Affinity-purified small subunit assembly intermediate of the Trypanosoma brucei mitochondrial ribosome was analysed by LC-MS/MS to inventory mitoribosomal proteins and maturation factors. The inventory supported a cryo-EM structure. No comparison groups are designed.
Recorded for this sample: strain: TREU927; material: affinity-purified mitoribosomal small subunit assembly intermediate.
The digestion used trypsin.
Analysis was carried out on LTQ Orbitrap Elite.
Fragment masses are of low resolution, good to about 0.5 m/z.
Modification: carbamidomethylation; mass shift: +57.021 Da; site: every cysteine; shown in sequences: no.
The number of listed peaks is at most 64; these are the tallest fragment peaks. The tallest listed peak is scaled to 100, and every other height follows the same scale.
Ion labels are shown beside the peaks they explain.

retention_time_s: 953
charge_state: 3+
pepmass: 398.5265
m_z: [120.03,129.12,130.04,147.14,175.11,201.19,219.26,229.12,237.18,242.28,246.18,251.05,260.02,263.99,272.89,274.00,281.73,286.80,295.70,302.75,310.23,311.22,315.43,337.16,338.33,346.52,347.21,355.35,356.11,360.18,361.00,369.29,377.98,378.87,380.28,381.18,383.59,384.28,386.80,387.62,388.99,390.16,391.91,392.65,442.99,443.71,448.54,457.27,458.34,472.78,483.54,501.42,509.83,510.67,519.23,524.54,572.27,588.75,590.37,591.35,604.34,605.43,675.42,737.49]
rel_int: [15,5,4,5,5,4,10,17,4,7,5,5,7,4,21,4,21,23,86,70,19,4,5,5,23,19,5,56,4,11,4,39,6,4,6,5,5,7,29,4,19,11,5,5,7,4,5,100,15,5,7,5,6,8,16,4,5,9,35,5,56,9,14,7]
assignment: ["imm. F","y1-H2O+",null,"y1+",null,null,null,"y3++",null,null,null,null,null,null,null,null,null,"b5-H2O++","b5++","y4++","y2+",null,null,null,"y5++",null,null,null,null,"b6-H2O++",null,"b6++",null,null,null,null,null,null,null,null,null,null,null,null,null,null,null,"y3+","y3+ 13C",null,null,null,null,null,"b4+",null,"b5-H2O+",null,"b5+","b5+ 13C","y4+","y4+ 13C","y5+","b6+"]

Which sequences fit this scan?
CKTEAFFYK (near certain, 99%)